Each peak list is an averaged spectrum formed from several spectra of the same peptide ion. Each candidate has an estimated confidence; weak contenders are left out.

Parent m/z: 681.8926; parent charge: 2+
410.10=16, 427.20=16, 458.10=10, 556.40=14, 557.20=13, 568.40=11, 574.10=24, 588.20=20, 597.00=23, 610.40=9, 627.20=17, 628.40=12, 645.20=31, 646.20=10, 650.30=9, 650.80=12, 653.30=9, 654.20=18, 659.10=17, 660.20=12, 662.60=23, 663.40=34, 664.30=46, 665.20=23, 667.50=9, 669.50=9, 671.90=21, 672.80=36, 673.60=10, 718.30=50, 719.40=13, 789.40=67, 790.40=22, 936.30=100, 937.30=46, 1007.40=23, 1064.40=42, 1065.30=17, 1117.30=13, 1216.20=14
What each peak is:
  718.30 y6
  789.40 y7 +A
  936.30 y8 +F
  1007.40 y9 +A
  1064.40 y10 +G
  427.20 b5
  574.10 b6 +F
  645.20 b7 +A
  1117.30 b11
  410.10 b5-NH3
  627.20 b7-H2O
  672.80 p-H2O++
  646.20 b7 M+1
  719.40 y6 M+1
  790.40 y7 M+1
  937.30 y8 M+1
  1065.30 y10 M+1
Sequence: LGQGAFAPVYLVK
Conf.: 99%
Modifications: none | Elemental formula: C66H103N15O16 | Cleavages seen: 6 of 12 | Species: Schizosaccharomyces pombe | Order taken from the database: L1-Q3, P8-L11, V12-K13

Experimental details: Source species: Schizosaccharomyces pombe. The experiment used CID for fragmentation. Low-resolution MS/MS; allow 0.5 m/z on fragment masses.